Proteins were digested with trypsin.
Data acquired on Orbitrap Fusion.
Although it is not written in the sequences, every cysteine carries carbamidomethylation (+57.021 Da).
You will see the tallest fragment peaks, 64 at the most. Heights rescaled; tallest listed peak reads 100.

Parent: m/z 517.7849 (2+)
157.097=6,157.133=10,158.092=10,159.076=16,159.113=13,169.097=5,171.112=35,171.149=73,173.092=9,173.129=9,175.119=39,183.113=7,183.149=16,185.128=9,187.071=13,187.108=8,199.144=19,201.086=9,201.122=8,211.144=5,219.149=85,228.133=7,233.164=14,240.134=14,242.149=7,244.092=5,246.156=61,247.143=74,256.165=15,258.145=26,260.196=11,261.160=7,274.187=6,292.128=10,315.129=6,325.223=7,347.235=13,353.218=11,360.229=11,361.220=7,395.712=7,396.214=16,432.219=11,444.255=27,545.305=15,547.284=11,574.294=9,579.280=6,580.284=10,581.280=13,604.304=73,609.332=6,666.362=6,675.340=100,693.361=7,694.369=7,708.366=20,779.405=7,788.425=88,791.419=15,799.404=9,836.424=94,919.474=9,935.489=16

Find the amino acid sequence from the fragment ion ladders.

Precursor neutral mass is 1033.555 Da (m/z 517.7849, charge state 2+).

Here is the y series, read from the C-terminus and starting from water plus a proton (19.018):
y1 175.119: +156.101 = R
y3 361.220: +186.101 = a gap consistent with S + V
y 547.284: +186.064 = a gap consistent with W, or A + D, or E + G
y 604.304: +57.020 = G
y 675.340: +71.036 = A
y 788.425: +113.085 = L/I
y 935.489: +147.064 = F
Beyond the last y ion, up to the whole peptide (MH+): 99.07 = V

b ladder, starting at 1.007 for a proton, read from the N-terminus:
b2 247.143: +246.136 = a gap consistent with F + V
b3 360.229: +113.086 = L/I
b 545.305: +185.076 = a gap consistent with A + N, or G + Q

Between the cleavages of b 545.305 and y 547.284, by the precursor mass: 57.02 = G
Between the cleavages of b 545.305 and y 361.220, by the precursor mass: 129.04 = E

These steps get as far as VFLAGGE[gap 186.101]R, leaving the gaps open. Any L could be I.

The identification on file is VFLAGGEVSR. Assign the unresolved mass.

- VS: calculated 186.100, observed 186.101
The peptide's calculated mass is 1033.556 Da.

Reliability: 98%
Assigned peaks: 675.34: y(7), 788.43: y(8), 219.15: a(2), 247.14: b(2), 604.30: y(6), 175.12: y(1), 935.49: y(9), 159.08: internal GE-28, 545.31: b(6), 233.16: internal FL-28, 159.11: internal VS-28, 187.07: internal GE, 547.28: y(5), 360.23: b(3), 158.09: y(1)-17, 157.13: internal LA-28, 185.13: internal LA, 187.11: internal VS, 261.16: internal FL, 361.22: y(3), 242.15: internal LAG, 315.13: internal AGGE, 244.09: internal GGE, 169.10: internal VS-18